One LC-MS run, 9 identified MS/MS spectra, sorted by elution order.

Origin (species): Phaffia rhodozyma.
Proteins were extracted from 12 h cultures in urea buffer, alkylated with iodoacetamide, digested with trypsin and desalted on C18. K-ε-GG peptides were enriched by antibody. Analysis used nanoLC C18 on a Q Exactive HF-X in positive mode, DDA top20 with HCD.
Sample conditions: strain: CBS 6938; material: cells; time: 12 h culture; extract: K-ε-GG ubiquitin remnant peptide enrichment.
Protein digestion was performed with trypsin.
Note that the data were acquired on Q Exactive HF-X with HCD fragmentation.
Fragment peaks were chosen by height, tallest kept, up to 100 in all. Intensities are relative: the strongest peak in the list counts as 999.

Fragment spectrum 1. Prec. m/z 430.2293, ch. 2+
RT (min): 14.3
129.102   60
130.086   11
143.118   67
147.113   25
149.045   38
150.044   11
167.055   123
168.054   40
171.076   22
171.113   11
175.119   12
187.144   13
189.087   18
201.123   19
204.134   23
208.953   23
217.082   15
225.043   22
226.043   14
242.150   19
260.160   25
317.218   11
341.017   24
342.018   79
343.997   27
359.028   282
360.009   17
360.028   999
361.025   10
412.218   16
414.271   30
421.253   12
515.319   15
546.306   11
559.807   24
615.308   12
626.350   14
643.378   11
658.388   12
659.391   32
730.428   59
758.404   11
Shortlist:
1) TDQTPLGK - good, 90%
Precursor error: -0.8 ppm
From protein: Puromycin-sensitive aminopeptidase and related aminopeptidases (A0A0F7SL58)
Position in protein: 270-277
Identified fragments:
147.113	y1
204.134	y2
317.218	y3
414.271	y4
515.319	y5
643.378	y6
758.404	y7
217.082	b2
129.102	y1-18
130.086	y1-17
626.350	y6-17
189.087	a2

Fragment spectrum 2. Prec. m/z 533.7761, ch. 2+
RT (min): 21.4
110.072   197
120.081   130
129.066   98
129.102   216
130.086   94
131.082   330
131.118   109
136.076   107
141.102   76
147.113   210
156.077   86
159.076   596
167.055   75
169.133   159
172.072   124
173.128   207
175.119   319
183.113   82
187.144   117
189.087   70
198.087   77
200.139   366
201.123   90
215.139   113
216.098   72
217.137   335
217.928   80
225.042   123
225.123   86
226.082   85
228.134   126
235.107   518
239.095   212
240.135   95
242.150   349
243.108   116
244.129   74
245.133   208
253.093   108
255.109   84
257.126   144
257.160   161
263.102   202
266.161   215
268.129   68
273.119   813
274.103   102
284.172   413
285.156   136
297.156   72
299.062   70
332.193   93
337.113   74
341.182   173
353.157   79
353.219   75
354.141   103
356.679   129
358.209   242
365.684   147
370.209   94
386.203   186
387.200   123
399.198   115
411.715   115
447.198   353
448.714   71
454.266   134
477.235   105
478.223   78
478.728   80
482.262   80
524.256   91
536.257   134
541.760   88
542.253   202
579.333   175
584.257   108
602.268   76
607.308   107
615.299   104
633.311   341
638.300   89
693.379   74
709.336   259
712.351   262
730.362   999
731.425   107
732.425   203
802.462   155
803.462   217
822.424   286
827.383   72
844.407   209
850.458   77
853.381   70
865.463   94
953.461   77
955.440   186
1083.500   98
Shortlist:
1) IMIANHPDR - firm, 99%
Precursor error: -1.2 ppm
From protein: Mitochondrial import inner membrane translocase subunit TIM14 (A0A0F7SKP3)
Position in protein: 71-79
Identified fragments:
175.119	y1
387.200	y3
524.256	y4
638.300	y5
709.336	y6
822.424	y7
411.715	y7(2+)
953.461	y8
477.235	y8(2+)
245.133	b2
273.119	y2-17
217.137	a2
110.072	immonium H
Probable second peptide in the scan: TGNILQQNPPHDHK [z=3] - y1 147.113, b2 159.076, y2 284.172, b4 386.203, y3 399.198, y4 536.257, y5 633.311, y6 730.362, y7 844.407

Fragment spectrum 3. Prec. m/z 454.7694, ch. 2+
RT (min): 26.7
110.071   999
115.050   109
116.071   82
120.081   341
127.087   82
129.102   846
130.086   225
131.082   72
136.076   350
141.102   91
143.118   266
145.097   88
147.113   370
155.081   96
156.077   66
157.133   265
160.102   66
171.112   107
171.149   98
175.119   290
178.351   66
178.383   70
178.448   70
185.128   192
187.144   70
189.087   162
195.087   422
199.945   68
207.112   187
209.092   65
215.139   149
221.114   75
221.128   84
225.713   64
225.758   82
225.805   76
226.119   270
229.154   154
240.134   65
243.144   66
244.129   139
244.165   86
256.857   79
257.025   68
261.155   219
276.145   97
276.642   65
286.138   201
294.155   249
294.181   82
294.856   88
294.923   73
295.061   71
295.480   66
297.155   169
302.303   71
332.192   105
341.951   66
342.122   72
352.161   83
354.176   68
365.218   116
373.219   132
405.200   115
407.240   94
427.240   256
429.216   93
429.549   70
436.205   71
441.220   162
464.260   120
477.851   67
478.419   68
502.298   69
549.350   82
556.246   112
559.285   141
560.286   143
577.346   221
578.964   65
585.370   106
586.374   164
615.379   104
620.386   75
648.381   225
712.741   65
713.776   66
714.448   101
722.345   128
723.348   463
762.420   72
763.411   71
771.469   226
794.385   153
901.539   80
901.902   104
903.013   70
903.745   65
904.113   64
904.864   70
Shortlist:
1) HGVLGLANK - firm, 99%
Precursor error: +0.3 ppm
From protein: Multicopper oxidases (A0A0F7SU45)
Position in protein: 620-628
Identified fragments:
147.113	y1
261.155	y2
332.192	y3
502.298	y5
615.379	y6
714.448	y7
771.469	y8
195.087	b2
294.155	b3
407.240	b4
464.260	b5
577.346	b6
648.381	b7
762.420	b8
129.102	y1-18
130.086	y1-17
243.144	y2-18
244.129	y2-17
276.145	b3-18
549.350	a6
620.386	a7
110.071	immonium H

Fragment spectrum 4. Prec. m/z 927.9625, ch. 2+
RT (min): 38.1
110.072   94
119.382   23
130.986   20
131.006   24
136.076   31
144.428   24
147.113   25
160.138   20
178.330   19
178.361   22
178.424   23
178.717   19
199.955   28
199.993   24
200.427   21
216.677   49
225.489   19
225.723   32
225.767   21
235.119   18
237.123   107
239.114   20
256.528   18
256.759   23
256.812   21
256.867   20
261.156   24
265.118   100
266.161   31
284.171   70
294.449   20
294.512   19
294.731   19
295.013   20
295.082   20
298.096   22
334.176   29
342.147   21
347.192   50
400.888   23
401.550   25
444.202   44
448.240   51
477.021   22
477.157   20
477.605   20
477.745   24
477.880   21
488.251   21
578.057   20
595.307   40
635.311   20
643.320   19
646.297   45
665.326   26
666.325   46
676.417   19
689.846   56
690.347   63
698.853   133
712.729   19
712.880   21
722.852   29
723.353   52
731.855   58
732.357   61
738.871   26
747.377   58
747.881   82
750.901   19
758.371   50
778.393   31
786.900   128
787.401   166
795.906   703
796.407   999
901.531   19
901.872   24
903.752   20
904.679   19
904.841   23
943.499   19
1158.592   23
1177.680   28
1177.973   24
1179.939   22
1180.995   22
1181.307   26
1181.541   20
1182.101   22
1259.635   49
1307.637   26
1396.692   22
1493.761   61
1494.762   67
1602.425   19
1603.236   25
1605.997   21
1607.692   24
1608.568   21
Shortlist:
1) TYPPHTNTALLTTC(cam)HK - firm, 99%
Precursor error: +0.6 ppm
From protein: U5 snRNP-specific protein-like factor and related proteins (A0A0F7SEU5)
Position in protein: 100-115
Identified fragments:
147.113	y1
284.171	y2
444.202	y3
646.297	y5
943.499	y8
1158.592	y10
1259.635	y11
1396.692	y12
698.853	y12(2+)
1493.761	y13
747.377	y13(2+)
795.906	y14(2+)
265.118	b2
266.161	y2-18
689.846	y12-18(2+)
738.871	y13-17(2+)
786.900	y14-18(2+)
237.123	a2
334.176	a3
235.119	int PH
239.114	int HT
298.096	int C(cam)H
110.072	immonium H
136.076	immonium Y
690.347	y12-18(2+) 13C
747.881	y13(2+) 13C
787.401	y14-18(2+) 13C
796.407	y14(2+) 13C
1494.762	y13 13C

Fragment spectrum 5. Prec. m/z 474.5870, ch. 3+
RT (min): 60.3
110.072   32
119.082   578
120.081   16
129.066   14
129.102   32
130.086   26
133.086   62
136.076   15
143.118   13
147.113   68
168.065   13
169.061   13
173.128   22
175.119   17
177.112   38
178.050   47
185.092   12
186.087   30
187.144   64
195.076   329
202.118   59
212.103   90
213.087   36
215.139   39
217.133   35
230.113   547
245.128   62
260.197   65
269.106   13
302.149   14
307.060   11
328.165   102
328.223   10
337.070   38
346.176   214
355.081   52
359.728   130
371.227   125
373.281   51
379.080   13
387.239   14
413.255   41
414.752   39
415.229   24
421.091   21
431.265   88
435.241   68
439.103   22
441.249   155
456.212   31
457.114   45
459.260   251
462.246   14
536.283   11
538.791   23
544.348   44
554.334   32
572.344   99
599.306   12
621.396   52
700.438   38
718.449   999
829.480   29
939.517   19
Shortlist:
1) TLMHGIGIHTWR - good, 90%
Precursor error: -0.4 ppm
From protein: CCZ1/INTU/HSP4 first Longin domain-containing protein (A0A0F7SN83)
Position in protein: 279-290
Identified fragments:
175.119	y1
462.246	y3
599.306	y4
939.517	y8
538.791	y9(2+)
215.139	b2
346.176	b3
328.165	b3-18
187.144	a2
110.072	immonium H

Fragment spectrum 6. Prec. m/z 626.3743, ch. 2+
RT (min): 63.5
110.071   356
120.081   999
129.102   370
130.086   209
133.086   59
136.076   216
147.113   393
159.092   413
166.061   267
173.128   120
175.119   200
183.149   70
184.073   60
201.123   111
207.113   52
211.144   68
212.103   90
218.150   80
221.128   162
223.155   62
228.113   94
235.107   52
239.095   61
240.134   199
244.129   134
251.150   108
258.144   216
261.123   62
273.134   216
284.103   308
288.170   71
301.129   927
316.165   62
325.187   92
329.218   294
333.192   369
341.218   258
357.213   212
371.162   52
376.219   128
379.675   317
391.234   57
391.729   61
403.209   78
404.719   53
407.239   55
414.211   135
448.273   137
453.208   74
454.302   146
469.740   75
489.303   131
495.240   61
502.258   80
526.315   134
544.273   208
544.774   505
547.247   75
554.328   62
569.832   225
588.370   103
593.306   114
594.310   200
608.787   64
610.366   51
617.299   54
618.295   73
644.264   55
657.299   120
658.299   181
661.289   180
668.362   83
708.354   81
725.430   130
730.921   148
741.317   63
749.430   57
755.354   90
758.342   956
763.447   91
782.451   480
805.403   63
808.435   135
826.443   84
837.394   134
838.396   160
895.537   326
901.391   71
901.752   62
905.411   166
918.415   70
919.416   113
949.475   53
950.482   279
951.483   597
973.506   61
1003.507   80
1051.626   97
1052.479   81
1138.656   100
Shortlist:
1) ISGVIGHVISAAK - firm, 99%
Precursor error: -0.5 ppm
From protein: Protein transport protein SEC23 (A0A0F7SNX4)
Position in protein: 412-424
Identified fragments:
147.113	y1
218.150	y2
376.219	y4
489.303	y5
588.370	y6
725.430	y7
782.451	y8
391.729	y8(2+)
895.537	y9
448.273	y9(2+)
1051.626	y11
526.315	y11(2+)
1138.656	y12
569.832	y12(2+)
201.123	b2
258.144	b3
357.213	b4
763.447	b8
129.102	y1-18
130.086	y1-17
240.134	b3-18
173.128	a2
329.218	a4
244.129	int SGV
407.239	int VIGH
110.071	immonium H
Probable second peptide in the scan: YHLENPYWK [z=2] - b2 301.129, y2 333.192, b3 414.211, y4 593.306, b5 657.299, y7 949.475

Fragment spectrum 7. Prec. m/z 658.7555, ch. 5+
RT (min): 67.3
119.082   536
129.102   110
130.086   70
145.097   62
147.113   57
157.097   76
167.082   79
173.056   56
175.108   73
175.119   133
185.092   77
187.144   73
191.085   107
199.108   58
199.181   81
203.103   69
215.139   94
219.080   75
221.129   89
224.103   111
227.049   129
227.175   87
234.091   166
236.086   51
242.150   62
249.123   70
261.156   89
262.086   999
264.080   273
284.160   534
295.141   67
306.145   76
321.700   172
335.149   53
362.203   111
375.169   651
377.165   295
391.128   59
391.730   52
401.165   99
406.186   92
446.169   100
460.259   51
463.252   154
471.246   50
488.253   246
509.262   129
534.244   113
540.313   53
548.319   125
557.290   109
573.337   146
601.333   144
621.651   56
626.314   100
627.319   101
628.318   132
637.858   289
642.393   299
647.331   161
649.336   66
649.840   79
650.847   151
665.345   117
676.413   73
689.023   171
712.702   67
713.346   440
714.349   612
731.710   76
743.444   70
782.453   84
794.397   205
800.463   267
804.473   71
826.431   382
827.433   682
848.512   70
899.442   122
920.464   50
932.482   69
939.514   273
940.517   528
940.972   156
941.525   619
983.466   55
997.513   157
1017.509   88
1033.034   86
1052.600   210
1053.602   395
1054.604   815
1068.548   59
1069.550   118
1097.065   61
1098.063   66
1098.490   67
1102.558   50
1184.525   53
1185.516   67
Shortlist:
1) TTASPHPNPHGARPTLSTGLAAGPSLGTPSLVAR - good, 90%
Precursor error: +2.5 ppm
From protein: Transcription initiation factor TFIID, subunit TAF12 (Also component of histone acetyltransferase SAGA) (A0A0F7SX55)
Position in protein: 407-440
Identified fragments:
175.119	y1
642.393	y6
321.700	y6(2+)
743.444	y7
800.463	y8
203.103	b2
940.972	b19(2+)
997.513	b20(2+)
665.345	b20(3+)
1033.034	b21(2+)
689.023	b21(3+)
1068.548	b22(2+)
712.702	b22(3+)
1097.065	b23(2+)
731.710	b23(3+)
782.453	y8-18
391.730	y8-18(2+)
540.313	y11-18(2+)
1052.600	y22-18(2+)
185.092	b2-18
175.108	a2
Probable second peptide in the scan: MSDGMFLQAC(cam)R [z=2] - b2 219.080, y2 335.149, b4 391.128, y3 406.186, y4 534.244, y5 647.331, y6 794.397, y10 1184.525

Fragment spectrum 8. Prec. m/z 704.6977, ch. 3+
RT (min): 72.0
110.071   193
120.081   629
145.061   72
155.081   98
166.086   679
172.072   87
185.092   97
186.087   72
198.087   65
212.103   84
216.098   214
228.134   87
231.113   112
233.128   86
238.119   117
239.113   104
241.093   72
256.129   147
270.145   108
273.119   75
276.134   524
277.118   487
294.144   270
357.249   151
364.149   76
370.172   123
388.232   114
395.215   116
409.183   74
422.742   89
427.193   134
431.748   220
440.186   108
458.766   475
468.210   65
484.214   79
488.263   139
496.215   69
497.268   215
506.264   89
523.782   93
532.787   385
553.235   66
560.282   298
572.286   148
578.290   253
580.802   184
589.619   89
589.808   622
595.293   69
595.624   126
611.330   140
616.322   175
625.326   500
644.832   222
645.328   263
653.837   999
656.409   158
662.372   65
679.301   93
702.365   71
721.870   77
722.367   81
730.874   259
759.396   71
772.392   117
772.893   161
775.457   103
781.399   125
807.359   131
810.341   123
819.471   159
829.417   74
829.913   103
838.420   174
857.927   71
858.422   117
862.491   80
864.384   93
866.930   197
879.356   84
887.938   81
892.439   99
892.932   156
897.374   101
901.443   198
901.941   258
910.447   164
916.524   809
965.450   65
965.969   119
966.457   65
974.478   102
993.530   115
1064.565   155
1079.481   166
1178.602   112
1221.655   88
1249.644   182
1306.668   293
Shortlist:
1) SPAPDPNMSLSVPYGK(gg)PLK - good, 85%
2) SPAPDPNMSLSVPYGKPLK(gg) - speculative, 15%
Precursor error: -0.4 ppm
Identified fragments, taking the likeliest candidate:
357.249	y3
656.409	y5
819.471	y6
916.524	y7
458.766	y7(2+)
185.092	b2
256.129	b3
468.210	b5
679.301	b7
810.341	b8
897.374	b9
238.119	b3-18
1079.481	b11-18
974.478	b18-18(2+)
228.134	a3

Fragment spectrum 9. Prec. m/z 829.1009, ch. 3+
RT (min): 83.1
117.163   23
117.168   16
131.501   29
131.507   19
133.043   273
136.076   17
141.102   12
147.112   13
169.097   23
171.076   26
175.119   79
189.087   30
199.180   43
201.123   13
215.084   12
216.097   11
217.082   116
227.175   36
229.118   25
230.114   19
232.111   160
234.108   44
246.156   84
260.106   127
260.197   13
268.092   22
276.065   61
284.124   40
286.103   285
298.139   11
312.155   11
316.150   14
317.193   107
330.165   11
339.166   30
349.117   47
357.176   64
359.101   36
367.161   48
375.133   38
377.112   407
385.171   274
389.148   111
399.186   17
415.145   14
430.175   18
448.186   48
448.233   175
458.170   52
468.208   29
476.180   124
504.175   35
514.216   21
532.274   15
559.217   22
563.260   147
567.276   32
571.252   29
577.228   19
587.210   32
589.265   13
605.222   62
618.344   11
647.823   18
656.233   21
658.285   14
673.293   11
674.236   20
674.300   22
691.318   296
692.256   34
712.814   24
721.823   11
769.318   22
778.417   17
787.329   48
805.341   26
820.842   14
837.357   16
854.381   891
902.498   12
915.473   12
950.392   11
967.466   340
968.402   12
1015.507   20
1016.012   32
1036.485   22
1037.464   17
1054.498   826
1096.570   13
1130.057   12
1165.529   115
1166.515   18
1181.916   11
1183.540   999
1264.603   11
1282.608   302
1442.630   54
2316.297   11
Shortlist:
1) ILTQSNC(cam)ILAFQHNNLSAAEIK - good, 90%
Precursor error: +0.6 ppm
From protein: Ribosomal protein L10/acidic P0 (A0A0F7SZ16)
Position in protein: 59-80
Identified fragments:
147.112	y1
260.197	y2
618.344	y6
1096.570	y10
778.417	y14(2+)
1015.507	y18(2+)
1130.057	y20(2+)
227.175	b2
199.180	a2
133.043	immonium C(cam)
1016.012	y18(2+) 13C
Probable second peptide in the scan: TDC(cam)VESLYQDMAAR [z=2] - y1 175.119, b2 217.082, y2 246.156, y3 317.193, b3 377.112, y4 448.233, b4 476.180, y5 563.260, b5 605.222, y6 691.318, b6 692.256, b7 805.341, y7 854.381, y8 967.466, b8 968.402, y9 1054.498, y10 1183.540, y11 1282.608, y12 1442.630